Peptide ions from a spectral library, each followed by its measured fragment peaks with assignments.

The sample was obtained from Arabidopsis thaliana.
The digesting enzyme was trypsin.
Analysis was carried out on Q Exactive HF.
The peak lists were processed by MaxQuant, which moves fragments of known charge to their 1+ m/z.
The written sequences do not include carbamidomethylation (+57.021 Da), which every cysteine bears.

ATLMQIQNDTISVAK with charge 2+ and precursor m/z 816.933
120.081	4	?
129.102	5	y1-H2O
136.075	4	?
147.113	6	y1
173.092	5	b2
175.120	4	?
187.144	4	?
205.098	3	?
215.139	5	?
216.098	18	?
218.150	11	y2
227.104	4	?
245.132	4	?
260.106	11	?
268.165	43	b3-H2O
286.176	16	b3
310.158	33	?
311.161	33	?
312.156	40	?
315.166	4	?
317.218	4	y3
318.182	4	?
329.182	4	?
341.217	5	?
373.191	13	internal LMQ
375.199	8	?
401.219	7	?
404.250	16	y4
417.217	6	b4
419.228	5	?
490.226	5	?
514.303	4	?
520.242	4	?
527.257	7	?
536.255	9	?
537.258	20	?
538.254	46	?
545.276	7	b5
548.241	5	?
571.315	6	?
616.259	6	?
617.260	21	?
618.381	5	y6
633.270	8	?
634.272	28	?
635.271	100	?
658.361	4	b6
733.411	5	y7
773.379	23	?
847.453	15	y8
958.484	11	y9-NH3
975.509	31	y9
988.465	6	?
1073.531	11	?
1088.595	35	y10
1102.510	16	?
1198.644	7	y11-H2O
1199.622	12	y11-NH3
1215.593	5	?
1216.654	24	y11
1299.629	24	b12-NH3
1316.649	4	b12
1347.681	4	?
1347.694	11	y12
Assignment confidence: 0.99

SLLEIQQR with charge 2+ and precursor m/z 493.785
70.066	11	?
72.081	59	?
84.045	10	imm. E-H2O
84.081	7	?
86.097	100	imm. L/I
87.056	5	?
101.071	6	imm. Q
102.055	16	imm. E
110.072	13	?
115.087	16	?
120.081	48	?
129.102	15	?
136.076	32	?
143.081	20	?
143.117	5	?
144.081	18	?
147.113	10	?
157.133	6	?
171.092	5	?
173.128	65	a2
175.119	23	y1
185.164	5	?
197.128	7	?
199.071	6	?
199.181	14	?
200.139	7	?
201.123	32	b2
204.134	6	?
215.139	13	?
227.174	5	?
235.144	17	?
242.150	8	?
243.131	10	?
249.160	5	?
262.150	6	?
263.139	10	?
314.207	5	b3
322.187	9	?
335.175	5	?
337.173	12	?
355.198	7	?
361.220	7	?
431.236	9	y3
466.216	8	?
515.329	8	?
544.319	23	y4
579.298	33	?
586.368	28	?
655.342	6	?
673.360	38	y5
683.847	6	?
699.451	6	?
708.336	13	?
726.321	10	?
742.369	6	?
743.365	12	?
744.368	18	?
773.405	6	?
786.447	34	y6
842.446	8	?
843.438	11	?
922.387	6	?
985.629	13	?
1253.604	12	?
Assignment confidence: 0.98

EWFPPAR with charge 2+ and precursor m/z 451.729
70.066	18	imm. P
72.081	63	?
74.061	4	?
84.045	6	imm. E-H2O
84.081	6	?
86.097	58	?
101.072	5	?
102.056	3	a1
110.071	6	?
120.081	100	imm. F
129.102	12	?
130.065	9	?
130.087	5	?
132.081	4	?
136.075	6	?
143.118	11	?
147.113	16	?
157.061	14	?
157.097	5	?
169.133	5	?
171.112	6	?
173.129	13	?
175.119	30	y1
183.149	3	?
185.165	8	?
187.087	4	?
187.144	22	?
191.117	8	?
197.128	4	?
201.124	5	?
213.160	6	?
215.139	9	?
217.136	9	?
219.112	11	?
219.150	5	?
220.634	41	y4^2+
226.119	3	?
233.165	6	?
244.165	5	?
245.130	5	internal FP
249.159	4	?
262.140	27	?
270.124	12	?
280.108	5	?
288.134	21	a2
294.168	5	y5^2+
298.118	16	b2-H2O
315.150	5	?
316.127	11	b2
323.663	5	?
343.208	21	y3
361.208	12	?
423.234	4	y4-NH3
440.261	84	y4
508.277	9	?
527.245	14	?
579.313	23	?
587.331	32	y5
590.285	3	?
642.356	13	?
657.308	5	b5
674.312	18	?
687.436	5	?
688.394	4	?
Assignment confidence: 0.95

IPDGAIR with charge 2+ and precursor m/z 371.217
70.066	13	imm. P
72.081	2	?
73.048	1	?
86.097	25	imm. L/I
91.058	8	?
129.055	3	?
136.076	11	?
147.065	3	?
175.119	4	y1
183.150	3	a2
199.108	2	?
211.144	2	b2
227.102	2	?
268.979	1	?
285.010	9	?
299.139	4	?
303.020	1	?
303.177	1	?
305.669	1	y6-H2O^2+
355.070	14	?
402.246	6	?
416.261	6	y4
531.289	11	y5
579.328	2	?
628.341	100	y6
741.426	3	p
Assignment confidence: 0.95

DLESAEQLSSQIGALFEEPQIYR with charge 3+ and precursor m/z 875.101
185.129	7	internal AL
186.088	9	?
201.123	31	a2
216.098	9	internal SQ
229.118	24	b2
242.149	11	internal QL
243.135	7	internal LE
245.093	10	?
255.098	8	?
277.118	10	internal FE
288.228	38	?
299.171	7	internal QIG
302.114	9	?
338.180	11	y2
338.692	7	y5^2+
358.160	15	b3
368.181	14	?
416.158	12	?
427.183	8	b4-H2O
445.193	13	b4
451.267	7	y3
473.180	10	?
498.219	8	b5-H2O
499.193	78	?
514.397	8	?
517.203	59	?
544.271	7	?
558.273	7	?
585.268	12	?
612.273	21	?
645.272	8	b6
657.350	8	?
661.434	9	?
676.379	78	y5
748.340	17	?
773.315	10	?
774.511	11	?
805.420	46	y6
868.404	9	b8-H2O
886.410	14	b8
934.465	62	y7
973.449	7	b9
988.514	6	?
1003.579	23	?
1024.512	8	?
1034.516	6	?
1055.615	25	?
1062.543	9	?
1081.533	100	y8
1101.579	16	?
1119.610	85	?
1164.161	9	?
1164.630	10	?
1188.533	7	b11
1194.620	31	y9
1231.676	6	?
1232.690	17	?
1265.635	12	y10
1282.621	9	?
1322.671	49	y11
1324.664	7	?
1435.748	10	y12
1713.842	11	?
1954.925	14	?
Assignment confidence: 0.99